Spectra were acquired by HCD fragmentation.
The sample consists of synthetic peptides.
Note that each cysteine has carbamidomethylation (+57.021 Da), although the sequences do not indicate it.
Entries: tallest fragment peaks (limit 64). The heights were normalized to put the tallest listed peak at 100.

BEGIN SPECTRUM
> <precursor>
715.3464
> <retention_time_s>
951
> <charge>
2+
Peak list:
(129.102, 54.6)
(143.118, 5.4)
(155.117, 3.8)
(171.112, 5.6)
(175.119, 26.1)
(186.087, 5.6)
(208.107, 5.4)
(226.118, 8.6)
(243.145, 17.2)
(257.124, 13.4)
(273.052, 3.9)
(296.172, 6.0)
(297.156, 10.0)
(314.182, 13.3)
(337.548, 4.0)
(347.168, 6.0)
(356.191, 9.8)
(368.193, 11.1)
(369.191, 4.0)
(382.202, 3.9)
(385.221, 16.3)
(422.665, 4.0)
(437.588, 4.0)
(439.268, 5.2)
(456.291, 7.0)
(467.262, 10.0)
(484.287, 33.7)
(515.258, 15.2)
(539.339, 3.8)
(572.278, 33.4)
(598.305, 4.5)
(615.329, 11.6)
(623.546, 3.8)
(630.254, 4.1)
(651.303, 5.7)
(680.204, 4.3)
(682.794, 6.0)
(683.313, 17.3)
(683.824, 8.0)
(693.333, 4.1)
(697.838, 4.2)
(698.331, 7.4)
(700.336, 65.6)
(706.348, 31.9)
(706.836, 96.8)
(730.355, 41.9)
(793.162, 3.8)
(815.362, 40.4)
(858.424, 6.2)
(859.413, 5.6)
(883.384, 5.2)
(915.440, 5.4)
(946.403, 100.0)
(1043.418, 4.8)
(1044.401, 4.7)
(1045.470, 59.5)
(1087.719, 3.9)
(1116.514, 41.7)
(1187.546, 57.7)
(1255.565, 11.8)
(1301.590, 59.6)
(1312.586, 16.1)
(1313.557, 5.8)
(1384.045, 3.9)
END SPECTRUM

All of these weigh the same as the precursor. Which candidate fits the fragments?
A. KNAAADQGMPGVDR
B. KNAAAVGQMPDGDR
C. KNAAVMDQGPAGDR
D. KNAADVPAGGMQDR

C fits best. Matched b and y ions: 11 for A, 11 for B, 21 for C and 10 for D.

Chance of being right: 99%
Ions assigned:
143.118,internal AV-CO
171.112,internal AV
175.119,y1
186.087,internal NA
226.118,b2-NH3
243.145,b2
257.124,internal NAA
296.172,b3-H2O
297.156,b3-NH3
314.182,b3
347.168,y3
356.191,internal NAAV
368.193,b4-NH3
385.221,b4
456.291,a5
467.262,b5-NH3
484.287,b5
515.258,y5
572.278,y6
598.305,b6-NH3
615.329,b6
651.303,y13 2+
683.313,y7-NH3
700.336,y7
706.348,prec-H2O 2+
706.836,prec-NH3 2+
730.355,b7
815.362,y8
858.424,b8
915.440,b9
946.403,y9
1045.470,y10
1116.514,y11
1187.546,y12
1255.565,b13
1301.590,y13